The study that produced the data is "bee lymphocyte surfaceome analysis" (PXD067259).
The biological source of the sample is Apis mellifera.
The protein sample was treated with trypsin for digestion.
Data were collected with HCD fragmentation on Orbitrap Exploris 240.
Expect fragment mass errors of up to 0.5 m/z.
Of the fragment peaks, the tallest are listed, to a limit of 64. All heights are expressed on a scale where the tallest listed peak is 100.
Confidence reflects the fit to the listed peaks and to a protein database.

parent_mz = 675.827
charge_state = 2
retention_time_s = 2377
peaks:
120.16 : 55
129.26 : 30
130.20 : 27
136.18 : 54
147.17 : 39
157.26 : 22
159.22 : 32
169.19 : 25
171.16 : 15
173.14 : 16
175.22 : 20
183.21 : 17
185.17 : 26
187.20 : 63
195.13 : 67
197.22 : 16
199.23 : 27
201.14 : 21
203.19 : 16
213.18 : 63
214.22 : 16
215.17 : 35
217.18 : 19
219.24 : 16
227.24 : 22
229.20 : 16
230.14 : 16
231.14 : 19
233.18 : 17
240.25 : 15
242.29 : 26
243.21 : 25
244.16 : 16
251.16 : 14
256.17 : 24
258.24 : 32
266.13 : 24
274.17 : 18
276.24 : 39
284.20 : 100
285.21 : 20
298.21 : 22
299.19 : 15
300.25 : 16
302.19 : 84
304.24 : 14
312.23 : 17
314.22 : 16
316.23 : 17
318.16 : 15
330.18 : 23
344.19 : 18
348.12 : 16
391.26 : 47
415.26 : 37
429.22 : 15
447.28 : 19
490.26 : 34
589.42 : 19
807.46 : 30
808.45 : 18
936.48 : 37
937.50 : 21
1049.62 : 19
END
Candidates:
#1 (+42.01)-TSAIESMVVDEK, near certain
Modified residues: acetylation on the N-terminus; Molecular formula: C56H95N13O23S; Explained intensity: 38%; Bond coverage: 9 of 11; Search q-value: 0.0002; Taxon: Apis mellifera
Peak annotations: y1 = 147.17, a2 = 203.19, b2-H2O = 213.18, b2 = 231.14, y2-H2O = 258.24, a3 = 274.17, y2 = 276.24, b3-H2O = 284.20, b3 = 302.19, y3 = 391.26, b4 = 415.26, y4 = 490.26, y5 = 589.42, y7 = 807.46, y7 iso1 = 808.45, y8 = 936.48, y8 iso1 = 937.50, y9 = 1049.62